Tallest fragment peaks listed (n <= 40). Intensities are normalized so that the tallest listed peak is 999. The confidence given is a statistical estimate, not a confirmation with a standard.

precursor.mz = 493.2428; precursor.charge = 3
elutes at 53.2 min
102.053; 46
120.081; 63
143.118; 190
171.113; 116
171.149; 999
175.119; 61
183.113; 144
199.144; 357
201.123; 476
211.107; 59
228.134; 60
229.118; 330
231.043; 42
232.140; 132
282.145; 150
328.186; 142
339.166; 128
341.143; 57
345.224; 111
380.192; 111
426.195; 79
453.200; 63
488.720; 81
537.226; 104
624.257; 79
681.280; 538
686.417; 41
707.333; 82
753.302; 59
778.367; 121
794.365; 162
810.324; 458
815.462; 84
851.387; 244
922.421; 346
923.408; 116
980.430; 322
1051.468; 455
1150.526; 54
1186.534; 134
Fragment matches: 143.12 internal VA-CO | 171.11 internal VA | 171.15 a2 | 175.12 y1 | 199.14 b2 | 201.12 internal VE-CO | 211.11 internal VE-H2O | 228.13 internal VAG | 229.12 internal VE | 232.14 y2 | 328.19 b3 | 345.22 y3 | 753.30 y4 | 810.32 y5 | 923.41 y6 | 980.43 y7 | 1051.47 y8 | 1150.53 y9
Possible identities:
  VVEVAGLGC[Glutathione]IGR, probability 0.90
Modified residues: glutathionylation on C9
Elemental formula: C60H104N18O21S2
Precursor mass error: +0.1 ppm
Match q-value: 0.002
Neutral mass: 1476.707 Da

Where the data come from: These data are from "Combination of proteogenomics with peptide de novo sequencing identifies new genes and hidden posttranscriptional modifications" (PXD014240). Source organism: Sordaria macrospora. Recorded for this sample: strain: R19027 (wild type); genotype: wild type; genome: PRJNA391581; material: mycelium; time: 7 days; medium: BMM liquid medium; method: trypsin digestion, pH 8. The protease used was trypsin.